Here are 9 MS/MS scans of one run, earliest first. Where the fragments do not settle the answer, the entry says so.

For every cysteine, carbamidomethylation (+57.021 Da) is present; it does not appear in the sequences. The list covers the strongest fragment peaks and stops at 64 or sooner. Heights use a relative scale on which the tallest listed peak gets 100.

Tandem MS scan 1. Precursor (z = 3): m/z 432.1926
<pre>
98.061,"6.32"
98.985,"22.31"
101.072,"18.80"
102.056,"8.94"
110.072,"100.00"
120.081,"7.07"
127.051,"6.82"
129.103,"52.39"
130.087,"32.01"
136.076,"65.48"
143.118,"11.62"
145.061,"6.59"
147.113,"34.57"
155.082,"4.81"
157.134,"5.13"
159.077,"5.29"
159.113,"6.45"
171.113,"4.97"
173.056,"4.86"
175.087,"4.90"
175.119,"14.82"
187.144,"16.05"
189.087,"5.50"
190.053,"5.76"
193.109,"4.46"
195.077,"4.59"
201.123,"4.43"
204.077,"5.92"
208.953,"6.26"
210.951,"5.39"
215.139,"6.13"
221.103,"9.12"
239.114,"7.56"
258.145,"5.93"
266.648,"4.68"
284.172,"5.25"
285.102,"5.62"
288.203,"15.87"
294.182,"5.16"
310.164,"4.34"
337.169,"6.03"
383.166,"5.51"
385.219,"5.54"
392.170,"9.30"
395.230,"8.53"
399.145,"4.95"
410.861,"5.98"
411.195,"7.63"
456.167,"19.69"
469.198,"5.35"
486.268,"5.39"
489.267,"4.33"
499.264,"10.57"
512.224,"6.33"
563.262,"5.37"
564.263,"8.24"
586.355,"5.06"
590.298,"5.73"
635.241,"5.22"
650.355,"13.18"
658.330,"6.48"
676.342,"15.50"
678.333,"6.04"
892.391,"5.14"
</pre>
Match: HM[+15.9949]NGYGSHTFK, 99%
Modified residues: oxidation on M2 | Formula: C56H79N17O17S | Calculated mass: 1293.5561 Da | Error: -0.1 ppm | Precursor neutral mass: 1293.556 Da
Peak assignments: immonium H at 110.072; immonium F at 120.081; internal-GS-18 at 127.051; y1-18 at 129.103; y1-17 at 130.087; immonium Y at 136.076; internal-GS at 145.061; y1 at 147.113; b2-64 at 221.103; internal-HT at 239.114; y4^2 at 266.648; b2 at 285.102; y2 at 294.182; y5^2 at 310.164; internal-GSHT at 383.166; b4-64 at 392.170; y3 at 395.230; b3 at 399.145; precursor-64^3 at 410.861; precursor-64^3+i at 411.195; b4 at 456.167; y6-18 at 658.330; y6 at 676.342

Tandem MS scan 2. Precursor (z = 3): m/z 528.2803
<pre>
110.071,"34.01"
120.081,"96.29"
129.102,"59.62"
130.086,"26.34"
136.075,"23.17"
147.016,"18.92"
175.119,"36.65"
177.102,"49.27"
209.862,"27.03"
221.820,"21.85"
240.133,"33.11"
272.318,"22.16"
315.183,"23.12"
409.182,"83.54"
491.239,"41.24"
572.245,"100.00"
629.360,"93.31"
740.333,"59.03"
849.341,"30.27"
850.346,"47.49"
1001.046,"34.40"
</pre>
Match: [+42.0106]-THQYPALTPEQKK, 80%; or something unlisted, 20%
Precursor neutral mass: 1581.819 Da
Peak assignments: immonium H at 110.071; y1-18 at 129.102; y1-17 at 130.086; immonium Y at 136.075; y5^2 at 315.183; b3 at 409.182; b4 at 572.245; y5 at 629.360; b6 at 740.333

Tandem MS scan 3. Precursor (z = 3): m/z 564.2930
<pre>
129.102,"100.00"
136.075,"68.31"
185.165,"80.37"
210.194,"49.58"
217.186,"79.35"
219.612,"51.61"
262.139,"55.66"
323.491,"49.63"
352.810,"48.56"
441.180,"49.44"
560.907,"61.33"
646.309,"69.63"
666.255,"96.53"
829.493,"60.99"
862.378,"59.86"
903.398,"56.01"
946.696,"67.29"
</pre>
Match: LVVRPYTPVSSDDDK, 60%; or something unlisted, 40%
Precursor neutral mass: 1689.857 Da
Peak assignments: y1-18 at 129.102; immonium Y at 136.075; a2 at 185.165; y2 at 262.139; y6 at 666.255; b7 at 829.493; y8 at 862.378

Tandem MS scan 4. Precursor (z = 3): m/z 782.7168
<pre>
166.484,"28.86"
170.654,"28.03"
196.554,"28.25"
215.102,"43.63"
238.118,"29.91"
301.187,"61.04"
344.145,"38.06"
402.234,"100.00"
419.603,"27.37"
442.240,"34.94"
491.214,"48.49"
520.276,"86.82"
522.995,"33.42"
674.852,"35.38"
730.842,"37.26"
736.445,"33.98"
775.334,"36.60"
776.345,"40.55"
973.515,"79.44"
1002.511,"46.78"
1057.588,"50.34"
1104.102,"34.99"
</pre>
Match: SRWDETPASQMGSSTPLLTPGK, 60%; or something unlisted, 40%
Precursor neutral mass: 2345.129 Da
Peak assignments: y3 at 301.187; y4 at 402.234; b6 at 775.334; y11 at 1057.588

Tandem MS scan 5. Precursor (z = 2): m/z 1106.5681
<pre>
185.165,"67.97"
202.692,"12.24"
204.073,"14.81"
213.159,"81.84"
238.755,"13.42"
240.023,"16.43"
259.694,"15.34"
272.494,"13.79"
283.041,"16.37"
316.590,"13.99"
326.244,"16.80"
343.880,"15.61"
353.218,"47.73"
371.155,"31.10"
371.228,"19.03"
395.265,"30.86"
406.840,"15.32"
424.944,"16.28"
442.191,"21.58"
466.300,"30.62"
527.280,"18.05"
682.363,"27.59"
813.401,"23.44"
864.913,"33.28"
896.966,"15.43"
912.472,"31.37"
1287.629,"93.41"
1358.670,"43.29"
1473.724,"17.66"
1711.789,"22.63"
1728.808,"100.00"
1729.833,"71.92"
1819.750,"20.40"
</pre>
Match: VIISAPSADAPMFVMGVNHQK, 90%
Modified residues: none | Formula: C98H158N26O28S2 | Calculated mass: 2211.1180 Da | Error: +1.6 ppm | Species: Sparus aurata | Precursor neutral mass: 2211.122 Da
Peak assignments: a2 at 185.165; b2 at 213.159; b3 at 326.244; internal-PSAD at 371.155; b4-18 at 395.265; internal-PSADA at 442.191; b5-18 at 466.300; y6 at 682.363; y7 at 813.401; y16^2 at 864.913; y8 at 912.472; y11 at 1287.629; y12 at 1358.670; y16-17 at 1711.789; y16 at 1728.808

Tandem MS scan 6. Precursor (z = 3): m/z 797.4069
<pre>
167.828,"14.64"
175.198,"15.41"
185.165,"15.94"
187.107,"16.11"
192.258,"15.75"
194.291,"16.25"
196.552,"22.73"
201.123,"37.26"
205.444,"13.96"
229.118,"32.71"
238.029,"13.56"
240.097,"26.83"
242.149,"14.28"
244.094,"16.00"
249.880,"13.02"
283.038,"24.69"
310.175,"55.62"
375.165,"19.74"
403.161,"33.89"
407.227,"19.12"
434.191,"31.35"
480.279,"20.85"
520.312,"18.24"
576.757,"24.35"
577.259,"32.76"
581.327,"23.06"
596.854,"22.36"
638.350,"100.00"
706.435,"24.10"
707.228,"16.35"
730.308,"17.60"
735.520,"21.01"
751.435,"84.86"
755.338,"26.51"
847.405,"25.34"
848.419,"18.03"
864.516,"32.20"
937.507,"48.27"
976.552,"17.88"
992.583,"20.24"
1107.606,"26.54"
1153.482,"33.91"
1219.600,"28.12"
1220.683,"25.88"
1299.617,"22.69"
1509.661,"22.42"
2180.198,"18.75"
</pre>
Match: QQYAQEHGLDLDQLLGTGLYK, 90%
Modified residues: none | Formula: C106H164N28O35 | Calculated mass: 2389.1914 Da | Error: +3.1 ppm | Species: Sparus aurata | Precursor neutral mass: 2389.199 Da
Peak assignments: internal-LD-28 at 201.123; internal-LD at 229.118; b2-17 at 240.097; internal-QL at 242.149; internal-DQ at 244.094; y2 at 310.175; b3-17 at 403.161; b7-18^2 at 434.191; y4 at 480.279; b10-18^2 at 576.757; b10-18^2+i at 577.259; y5 at 581.327; y6 at 638.350; b6-18 at 730.308; y7 at 751.435; b13-17^2 at 755.338; y8 at 864.516; y9 at 992.583; y10 at 1107.606; b10-17 at 1153.482; y11 at 1220.683; b13-17 at 1509.661

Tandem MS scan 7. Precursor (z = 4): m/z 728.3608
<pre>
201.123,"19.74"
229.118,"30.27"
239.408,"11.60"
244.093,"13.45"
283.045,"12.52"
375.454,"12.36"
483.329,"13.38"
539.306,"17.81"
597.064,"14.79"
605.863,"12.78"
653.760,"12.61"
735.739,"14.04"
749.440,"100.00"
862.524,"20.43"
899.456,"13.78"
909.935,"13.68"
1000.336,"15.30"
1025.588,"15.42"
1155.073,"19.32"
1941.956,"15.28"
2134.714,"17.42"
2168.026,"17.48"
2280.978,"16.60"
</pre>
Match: LDSSSIYDELRENFSEYLPLHVQR, 60%; or something unlisted, 40%
Precursor neutral mass: 2909.414 Da
Peak assignments: a2 at 201.123; b2 at 229.118; internal-EN at 244.093; y4 at 539.306; y6 at 749.440; y7 at 862.524; y8 at 1025.588

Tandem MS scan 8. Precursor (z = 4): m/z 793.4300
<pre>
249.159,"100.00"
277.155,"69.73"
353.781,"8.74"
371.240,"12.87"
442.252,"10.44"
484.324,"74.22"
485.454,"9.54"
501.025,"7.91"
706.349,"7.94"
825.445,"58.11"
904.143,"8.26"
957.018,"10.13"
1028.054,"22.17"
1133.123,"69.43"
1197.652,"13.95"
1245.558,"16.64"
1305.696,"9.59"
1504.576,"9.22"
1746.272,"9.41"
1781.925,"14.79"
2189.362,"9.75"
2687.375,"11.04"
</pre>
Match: YLIATSEQPIAAFLRDEWLKPEDLPVR, 90%
Modified residues: none | Formula: C147H228N36O42 | Calculated mass: 3169.6812 Da | Error: +3.1 ppm | Species: Sparus aurata | Precursor neutral mass: 3169.691 Da
Peak assignments: a2 at 249.159; b2 at 277.155; y3 at 371.240; y4 at 484.324; y7 at 825.445; y23^3 at 904.143; y15^2 at 957.018; y17^2 at 1028.054; y19^2 at 1133.123; b23 at 2687.375

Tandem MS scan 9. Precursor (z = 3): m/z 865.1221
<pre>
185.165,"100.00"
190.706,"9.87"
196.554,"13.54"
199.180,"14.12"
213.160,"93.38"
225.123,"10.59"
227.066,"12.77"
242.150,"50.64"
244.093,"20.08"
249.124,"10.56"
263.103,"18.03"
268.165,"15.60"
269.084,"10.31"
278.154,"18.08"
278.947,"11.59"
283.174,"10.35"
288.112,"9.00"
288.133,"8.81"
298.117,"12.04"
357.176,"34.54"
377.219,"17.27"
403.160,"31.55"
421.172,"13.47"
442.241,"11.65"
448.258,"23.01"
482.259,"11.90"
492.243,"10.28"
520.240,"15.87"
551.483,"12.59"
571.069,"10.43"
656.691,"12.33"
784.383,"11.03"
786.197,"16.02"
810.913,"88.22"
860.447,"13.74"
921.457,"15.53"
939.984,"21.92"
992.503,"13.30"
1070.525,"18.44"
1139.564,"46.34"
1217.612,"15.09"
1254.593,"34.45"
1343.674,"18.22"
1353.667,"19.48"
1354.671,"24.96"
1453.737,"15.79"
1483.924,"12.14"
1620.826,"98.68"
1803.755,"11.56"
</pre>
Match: VILQDFTGVPAVVDFAAMRDAVMK, 99%
Modified residues: none | Formula: C117H189N29O33S2 | Calculated mass: 2592.3444 Da | Error: +0.0 ppm | Species: Sparus aurata | Precursor neutral mass: 2592.344 Da
Peak assignments: a2 at 185.165; b2 at 213.160; internal-LQ at 242.150; internal-QD at 244.093; internal-FT at 249.124; internal-DF at 263.103; internal-VPA at 268.165; y2 at 278.154; internal-LQD at 357.176; y3 at 377.219; internal-DFTG at 421.172; internal-RDAV at 442.241; y4 at 448.258; internal-PAVVD at 482.259; y15^2 at 810.913; y16^2 at 860.447; y8 at 921.457; y9 at 992.503; y20^2 at 1070.525; y10 at 1139.564; y11 at 1254.593; y12 at 1353.667; y12+i at 1354.671; y15 at 1620.826

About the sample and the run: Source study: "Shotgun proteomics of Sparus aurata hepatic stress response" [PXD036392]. The sample under study is from Sparus aurata. Experimental condition: material: liver; trial: overcrowding; time: 54 days. Protease for the digest: trypsin. Analysis was carried out on Q Exactive.